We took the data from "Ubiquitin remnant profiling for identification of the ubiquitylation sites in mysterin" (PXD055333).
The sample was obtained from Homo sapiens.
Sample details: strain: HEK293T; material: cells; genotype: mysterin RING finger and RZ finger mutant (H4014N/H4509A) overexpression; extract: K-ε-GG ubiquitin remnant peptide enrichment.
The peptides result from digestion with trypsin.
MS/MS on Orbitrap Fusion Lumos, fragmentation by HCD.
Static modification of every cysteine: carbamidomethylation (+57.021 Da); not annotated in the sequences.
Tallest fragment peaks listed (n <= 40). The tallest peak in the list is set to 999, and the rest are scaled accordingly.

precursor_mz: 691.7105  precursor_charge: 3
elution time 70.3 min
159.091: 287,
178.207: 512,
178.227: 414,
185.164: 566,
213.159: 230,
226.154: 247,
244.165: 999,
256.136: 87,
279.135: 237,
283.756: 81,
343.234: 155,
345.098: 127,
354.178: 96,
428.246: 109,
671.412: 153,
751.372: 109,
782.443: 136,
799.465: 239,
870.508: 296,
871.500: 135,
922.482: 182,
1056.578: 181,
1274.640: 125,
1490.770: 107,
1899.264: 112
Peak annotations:
244.165 → y2
343.234 → y3
671.412 → y6
799.465 → y7
870.508 → y8
1056.578 → y9
1490.770 → y13
213.159 → b2
1274.640 → b10
226.154 → y2-H2O
782.443 → y7-NH3
922.482 → y15-NH3^2+
185.164 → a2
159.091 → W immonium
Peptide: LVQK(gg)FGTEWAQNTIVPK
Posterior probability: 99%
Mass error: +2.0 ppm; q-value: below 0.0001; Precursor neutral mass: 2072.110 Da